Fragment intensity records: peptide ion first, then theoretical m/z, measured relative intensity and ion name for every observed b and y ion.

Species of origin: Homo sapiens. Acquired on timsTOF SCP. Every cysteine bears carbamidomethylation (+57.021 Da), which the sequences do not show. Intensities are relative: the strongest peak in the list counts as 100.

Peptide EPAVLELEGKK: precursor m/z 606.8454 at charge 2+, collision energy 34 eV
275.2078   24 (y2)
332.2292   90 (y3)
397.2082   4 (b4)
461.2718   70 (y4)
510.2922   55 (b5)
574.3559   40 (y5)
703.3985   40 (y6)
816.4825   100 (y7)
915.5510   66 (y8)
938.4829   33 (b9)
986.5881   40 (y9)

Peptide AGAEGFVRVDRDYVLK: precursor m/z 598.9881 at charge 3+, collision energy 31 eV
260.1969   31 (y2)
522.3286   79 (y4)
631.8644   80 (y10++)
637.3178   95 (b12++)
718.8495   73 (b13++)
733.9094   85 (y12++)
768.3837   63 (b14++)
788.4050   47 (b8)
798.4307   100 (y13++)
824.9257   44 (b15++)
833.9492   78 (y14++)
862.4600   95 (y15++)
1002.5003   43 (b10)
1007.5520   34 (y8)

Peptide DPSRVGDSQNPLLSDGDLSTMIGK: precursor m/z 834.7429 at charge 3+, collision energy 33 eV
317.2183   55 (y3)
448.2588   19 (y4)
471.7174   12 (b9++)
528.7389   57 (b10++)
549.3065   55 (y5)
555.2885   36 (b5)
577.2653   73 (b11++)
618.8107   56 (y12++)
633.8073   65 (b12++)
636.3385   13 (y6)
690.3493   100 (b13++)
723.8791   48 (y14++)
727.3369   12 (b7)
733.8654   61 (b14++)
749.4226   38 (y7)
819.8895   42 (b16++)
864.4495   56 (y8)
877.4030   47 (b17++)
921.4710   41 (y9)
933.9451   77 (b18++)
942.4276   38 (b9)
1027.9849   45 (b20++)
1036.4979   28 (y10)
1056.4705   40 (b10)
1123.5299   25 (y11)

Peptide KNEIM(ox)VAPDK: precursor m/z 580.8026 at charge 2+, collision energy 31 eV
359.1925   100 (y3)
372.1878   29 (b3)
430.2296   25 (y4)
485.2718   53 (b4)
529.2980   40 (y5)
632.3073   14 (b5)
676.3334   32 (y6)
802.4128   56 (b7)
918.4601   29 (y8)
1032.5031   21 (y9)